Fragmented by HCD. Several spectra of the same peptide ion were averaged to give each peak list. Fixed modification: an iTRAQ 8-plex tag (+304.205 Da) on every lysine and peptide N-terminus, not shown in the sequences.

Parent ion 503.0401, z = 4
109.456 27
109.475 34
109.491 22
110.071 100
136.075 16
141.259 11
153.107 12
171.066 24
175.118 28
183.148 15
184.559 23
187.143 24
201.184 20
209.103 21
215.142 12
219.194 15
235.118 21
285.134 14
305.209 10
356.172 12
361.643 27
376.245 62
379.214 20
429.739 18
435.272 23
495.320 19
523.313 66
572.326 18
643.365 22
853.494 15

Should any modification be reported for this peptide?
Negative.

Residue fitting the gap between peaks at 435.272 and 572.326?
A residue mass of 137.059, that of histidine (H), matches the observed gap of 137.054.

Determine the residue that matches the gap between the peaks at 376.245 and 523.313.
The gap amounts to 147.068; the matching residue is phenylalanine (F) at residue mass 147.068.

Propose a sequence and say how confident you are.
  AFPHTLGQPLAHFLR | near certain

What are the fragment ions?
110.071 (Imm-H); 523.313 (b2); 376.245 (b1); 175.118 (y1); 435.272 (y3); 643.365 (y5); 235.118 (int PH); 209.103 (int AH); 379.214 (b4++); 495.320 (a2); 572.326 (y4); 429.739 (b5++); 853.494 (y7); 285.134 (int HF); 356.172 (int AHF); 305.209 (tag ion)

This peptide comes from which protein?
Pyrophosphate--fructose 6-phosphate 1-phosphotransferase subunit alpha 1 (PFP-ALPHA1, Q9SYP2), residues 56 to 70; it is shared, with other genes numbering 1.

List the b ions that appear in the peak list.
b1, b2, b4 and b5.

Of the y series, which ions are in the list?
y1, y3, y4, y5 and y7.

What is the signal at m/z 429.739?
At m/z 429.739: b5++, corresponding to the first 5 residues (AFPHT), charge 2+.